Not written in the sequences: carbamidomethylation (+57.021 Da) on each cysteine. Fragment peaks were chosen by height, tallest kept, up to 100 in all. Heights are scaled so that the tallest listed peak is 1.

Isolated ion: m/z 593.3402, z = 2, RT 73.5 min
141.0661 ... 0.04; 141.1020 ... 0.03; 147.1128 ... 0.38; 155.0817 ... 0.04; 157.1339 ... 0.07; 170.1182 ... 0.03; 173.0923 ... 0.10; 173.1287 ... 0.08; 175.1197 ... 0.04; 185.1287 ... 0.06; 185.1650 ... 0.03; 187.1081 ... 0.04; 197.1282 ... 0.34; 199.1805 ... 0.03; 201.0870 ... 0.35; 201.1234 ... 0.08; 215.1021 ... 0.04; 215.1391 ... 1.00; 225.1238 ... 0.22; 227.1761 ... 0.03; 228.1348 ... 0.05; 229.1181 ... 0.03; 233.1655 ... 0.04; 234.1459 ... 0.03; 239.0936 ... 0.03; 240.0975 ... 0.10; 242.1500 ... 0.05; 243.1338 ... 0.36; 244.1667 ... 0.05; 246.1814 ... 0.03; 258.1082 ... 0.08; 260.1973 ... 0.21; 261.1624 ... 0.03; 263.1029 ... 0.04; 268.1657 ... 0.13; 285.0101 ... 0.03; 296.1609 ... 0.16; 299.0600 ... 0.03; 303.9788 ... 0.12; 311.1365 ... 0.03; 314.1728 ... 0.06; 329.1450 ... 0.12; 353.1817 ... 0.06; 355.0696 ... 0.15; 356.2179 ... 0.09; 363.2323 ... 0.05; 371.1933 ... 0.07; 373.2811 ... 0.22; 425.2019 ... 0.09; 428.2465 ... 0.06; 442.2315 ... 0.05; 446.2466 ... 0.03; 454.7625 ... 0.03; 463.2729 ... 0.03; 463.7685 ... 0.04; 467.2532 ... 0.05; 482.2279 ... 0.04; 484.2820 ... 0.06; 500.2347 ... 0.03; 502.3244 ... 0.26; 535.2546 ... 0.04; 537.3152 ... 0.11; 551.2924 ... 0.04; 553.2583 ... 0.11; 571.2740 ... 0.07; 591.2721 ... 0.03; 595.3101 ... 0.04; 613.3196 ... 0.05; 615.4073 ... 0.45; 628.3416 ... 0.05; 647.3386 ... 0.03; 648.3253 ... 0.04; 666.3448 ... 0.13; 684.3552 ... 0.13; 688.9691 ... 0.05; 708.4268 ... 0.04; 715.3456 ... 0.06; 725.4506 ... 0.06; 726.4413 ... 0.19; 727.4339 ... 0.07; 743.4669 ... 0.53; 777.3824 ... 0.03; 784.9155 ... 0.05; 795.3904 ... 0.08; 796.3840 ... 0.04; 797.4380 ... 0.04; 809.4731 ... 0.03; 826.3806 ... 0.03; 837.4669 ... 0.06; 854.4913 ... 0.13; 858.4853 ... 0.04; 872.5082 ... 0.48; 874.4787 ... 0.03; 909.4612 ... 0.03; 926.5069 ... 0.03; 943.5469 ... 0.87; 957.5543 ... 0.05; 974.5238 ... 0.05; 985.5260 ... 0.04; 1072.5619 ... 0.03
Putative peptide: ELAEQLELIK
Confidence in the match: 0.99
Molecular formula: C53H92N12O18 | Theoretical neutral mass: 1184.6653 Da | Error: +0.5 ppm | Intensity explained: 72% | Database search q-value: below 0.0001 | Organism: Bos taurus | Observed mass: 1184.666 Da | Residues whose order the peaks leave open: E1-L2
Fragment assignments:
mz,ion
147.11,y1
260.20,y2
373.28,y3
502.32,y4
615.41,y5
743.47,y6
872.51,y7
943.55,y8
243.13,b2
314.17,b3
571.27,b5
684.36,b6
725.45,y6-H2O
726.44,y6-NH3
363.23,y6-H2O²⁺
854.49,y7-H2O
428.25,y7-NH3²⁺
463.27,y8-H2O²⁺
463.77,y8-NH3²⁺
225.12,b2-H2O
296.16,b3-H2O
425.20,b4-H2O
553.26,b5-H2O
666.34,b6-H2O
795.39,b7-H2O
909.46,b8-NH3
215.14,a2
157.13,internal-LA-CO
173.09,internal-AE-CO
185.13,internal-LA
199.18,internal-LI-CO
201.09,internal-AE
227.18,internal-LI
240.10,internal-EQ-H2O
242.15,internal-QL
258.11,internal-EQ
311.14,internal-AEQ-H2O
329.15,internal-AEQ
353.18,internal-EQL-H2O
356.22,internal-LEL
371.19,internal-EQL
442.23,internal-LAEQ
500.23,internal-EQLE

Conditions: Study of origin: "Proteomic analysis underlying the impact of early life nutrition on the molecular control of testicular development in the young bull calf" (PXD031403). Origin (species): Bos taurus. Experimental condition: material: testes parenchyma. Cleaved with trypsin. Fragmentation: HCD; instrument: Q Exactive.